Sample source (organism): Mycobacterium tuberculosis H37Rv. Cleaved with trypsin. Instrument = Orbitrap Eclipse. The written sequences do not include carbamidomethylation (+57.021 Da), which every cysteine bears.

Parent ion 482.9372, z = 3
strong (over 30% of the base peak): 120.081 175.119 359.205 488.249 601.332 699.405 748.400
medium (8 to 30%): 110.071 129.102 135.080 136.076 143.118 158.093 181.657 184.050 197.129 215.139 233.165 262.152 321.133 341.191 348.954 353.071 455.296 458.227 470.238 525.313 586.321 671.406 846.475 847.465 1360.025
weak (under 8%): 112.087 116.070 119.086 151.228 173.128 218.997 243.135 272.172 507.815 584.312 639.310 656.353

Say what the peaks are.
175.119: y1 +R, 262.152: y2 +S, 359.205: y3 +P, 488.249: y4 +E, 601.332: y5 +I, 748.400: y6 +F, 586.321: b6, 699.405: b7 +I, 846.475: b8 +F, 158.093: y1-NH3, 341.191: y3-H2O, 470.238: y4-H2O, 671.406: a7, 215.139: IE-CO internal, 243.135: IE internal, 112.087: Imm-R-NH3, 120.081: Imm-F

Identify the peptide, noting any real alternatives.
KIAESGIFIEPSR [0.99]

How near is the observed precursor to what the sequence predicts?
With a calculated m/z of 482.9366, the error comes to +1.3 ppm.

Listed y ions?
y1, y2, y3, y4, y5 and y6.